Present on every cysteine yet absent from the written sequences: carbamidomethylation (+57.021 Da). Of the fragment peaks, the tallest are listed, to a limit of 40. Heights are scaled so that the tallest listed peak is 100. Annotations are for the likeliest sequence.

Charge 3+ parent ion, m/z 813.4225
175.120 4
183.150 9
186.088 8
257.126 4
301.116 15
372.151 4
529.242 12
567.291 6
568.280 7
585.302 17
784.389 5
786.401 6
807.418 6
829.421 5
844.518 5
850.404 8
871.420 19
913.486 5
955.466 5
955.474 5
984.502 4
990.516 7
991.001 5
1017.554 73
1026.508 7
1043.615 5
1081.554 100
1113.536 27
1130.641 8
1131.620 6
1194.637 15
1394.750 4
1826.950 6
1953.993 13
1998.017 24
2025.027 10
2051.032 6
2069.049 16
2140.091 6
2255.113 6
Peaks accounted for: 175.120 (y(1)); 784.389 (y(5)); 871.420 (y(6)); 984.502 (y(7)); 1081.554 (y(8)); 1194.637 (y(9)); 1394.750 (y(11)); 186.088 (b(2)); 257.126 (b(3)); 585.302 (b(7)); 829.421 (b(9)); 1017.554 (y(8)-CH4SO); 1130.641 (y(9)-CH4SO); 567.291 (b(7)-H2O); 568.280 (b(7)-NH3); 955.466 (b(11)-H2O); 1026.508 (b(12)-H2O); 1113.536 (b(13)-H2O); 807.418 (precursor-H2O+++)
Top hit: QGAVSAAPFGSASILPISWM(ox)YIR (0.98)
Modified residues: oxidation on M20
Calculated mass: 2437.2464 Da
Precursor mass error: -0.3 ppm
Backbone bonds with an ion: 11 of 22
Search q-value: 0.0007
Source protein: Glycine dehydrogenase (decarboxylating) (gcvP, A0A2T4XXP2)
Organism: Enterobacter cloacae
Neutral mass: 2437.246 Da
Order not shown by the fragments: Q1-G2, V4-A7, P8-F9, G10-A12, S13-I14, W19-I22

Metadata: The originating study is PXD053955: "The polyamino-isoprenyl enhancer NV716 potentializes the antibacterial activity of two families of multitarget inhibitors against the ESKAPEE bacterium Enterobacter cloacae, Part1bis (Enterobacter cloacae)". Sample from Enterobacter cloacae. Recorded for this sample: strain: ATCC 23355; material: cell lysate; extract: streptavidin enrichment of click-labelled proteins. Peptides were generated by digestion with trypsin. Instrument = Q Exactive Plus. Fragment m/z values are singly charged equivalents where a charge could be assigned, and as recorded otherwise.